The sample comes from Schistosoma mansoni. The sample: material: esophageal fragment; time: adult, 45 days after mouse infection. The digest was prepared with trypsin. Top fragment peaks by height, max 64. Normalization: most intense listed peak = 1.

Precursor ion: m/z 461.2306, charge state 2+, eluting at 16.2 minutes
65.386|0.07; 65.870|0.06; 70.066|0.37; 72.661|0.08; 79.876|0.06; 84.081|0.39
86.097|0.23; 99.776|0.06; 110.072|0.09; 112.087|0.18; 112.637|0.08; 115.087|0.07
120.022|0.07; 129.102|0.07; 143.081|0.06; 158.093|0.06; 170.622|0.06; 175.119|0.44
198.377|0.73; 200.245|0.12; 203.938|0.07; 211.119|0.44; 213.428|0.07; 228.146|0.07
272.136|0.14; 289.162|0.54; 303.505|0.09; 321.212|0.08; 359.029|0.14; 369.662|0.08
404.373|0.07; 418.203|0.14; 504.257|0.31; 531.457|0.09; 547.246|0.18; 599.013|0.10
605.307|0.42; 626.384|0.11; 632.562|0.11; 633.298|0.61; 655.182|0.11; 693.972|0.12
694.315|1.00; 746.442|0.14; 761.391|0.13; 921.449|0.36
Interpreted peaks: {"y1": 175.119, "y2": 289.162, "y3": 418.203, "y4": 547.246, "y5": 694.315, "b2": 228.146, "b4": 504.257, "b5": 633.298, "y1-NH3": 158.093, "y2-NH3": 272.136, "b2-NH3": 211.119, "a5": 605.307, "p": 921.449, "Imm-R-NH3": 112.087}
Match: ARFEENR
How sure: 99%
Modified residues: none
Calculated mass: 920.4464 Da
Mass error: +0.2 ppm
Share of listed intensity explained: 54%
Cleavages seen: 5 of 6
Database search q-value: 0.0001
Taxon: Schistosoma mansoni
Observed mass: 920.447 Da
Order not shown by the fragments: A1-R2